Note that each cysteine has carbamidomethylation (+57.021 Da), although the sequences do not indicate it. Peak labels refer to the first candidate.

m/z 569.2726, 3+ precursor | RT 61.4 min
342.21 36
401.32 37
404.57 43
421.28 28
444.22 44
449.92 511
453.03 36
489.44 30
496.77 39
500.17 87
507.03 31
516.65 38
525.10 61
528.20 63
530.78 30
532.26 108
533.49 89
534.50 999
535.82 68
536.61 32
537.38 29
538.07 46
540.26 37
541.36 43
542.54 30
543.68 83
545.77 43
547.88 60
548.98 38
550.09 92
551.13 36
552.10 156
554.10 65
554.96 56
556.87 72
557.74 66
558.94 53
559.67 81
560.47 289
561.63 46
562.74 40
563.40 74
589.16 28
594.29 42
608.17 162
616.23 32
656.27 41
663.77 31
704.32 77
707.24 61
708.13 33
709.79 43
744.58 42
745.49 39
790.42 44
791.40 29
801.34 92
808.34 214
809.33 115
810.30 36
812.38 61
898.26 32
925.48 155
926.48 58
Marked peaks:
y6: 704.32
y7: 801.34
y8^2: 449.92
y9^2: 500.17
b6: 707.24
b7: 808.34
b10^2: 550.09
y11-18^2: 608.17
b6+i: 708.13
b7+i: 809.33
Best hit: MPPFAYTPPPYDGPR
Estimated probability: 0.90
Runners-up: -
Molecular formula: C81H112N18O21S
Calculated mass: 1704.7970 Da
Precursor mass error: -0.6 ppm
Share of listed intensity explained: 27%
Bonds covered: 5 of 14
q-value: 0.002
Order not shown by the fragments: M1-Y6, Y11-R15

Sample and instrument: The digest was prepared with trypsin. Fragmentation | CID. Fragment m/z values are accurate only to about 0.5.